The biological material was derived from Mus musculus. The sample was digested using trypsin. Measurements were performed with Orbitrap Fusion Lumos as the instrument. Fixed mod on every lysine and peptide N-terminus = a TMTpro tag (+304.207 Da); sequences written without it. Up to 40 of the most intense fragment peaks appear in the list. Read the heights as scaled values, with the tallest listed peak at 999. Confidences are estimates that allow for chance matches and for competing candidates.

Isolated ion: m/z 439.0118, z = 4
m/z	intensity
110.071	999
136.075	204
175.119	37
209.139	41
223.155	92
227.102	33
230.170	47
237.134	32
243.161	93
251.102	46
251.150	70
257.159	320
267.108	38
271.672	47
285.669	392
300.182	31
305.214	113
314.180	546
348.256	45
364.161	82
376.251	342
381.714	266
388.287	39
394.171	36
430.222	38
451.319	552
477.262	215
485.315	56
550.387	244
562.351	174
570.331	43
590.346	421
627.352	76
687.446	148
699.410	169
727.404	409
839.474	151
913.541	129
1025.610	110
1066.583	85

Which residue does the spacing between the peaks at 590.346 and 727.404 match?
The difference is 137.058, which corresponds to histidine (H), residue mass 137.059.

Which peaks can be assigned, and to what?
451.32 y1, 550.39 y2, 687.45 y3, 913.54 y5, 477.26 b2, 590.35 b3, 727.40 b4, 1066.58 b7, 562.35 a3, 699.41 a4, 209.14 HV-CO internal, 223.16 LH-CO internal, 227.10 PE internal, 237.13 HV internal, 251.15 LH internal, 267.11 EH internal, 364.16 PEH internal, 110.07 imm. H, 305.21 intact tag

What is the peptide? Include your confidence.
N(+0.98)GLHLPEHVK (confident, 98%)

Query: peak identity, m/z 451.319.
The signal at m/z 451.319 corresponds to y1, namely the last residue (K), charge 1+.

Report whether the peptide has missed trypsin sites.
None.

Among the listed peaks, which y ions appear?
y1, y2, y3 and y5.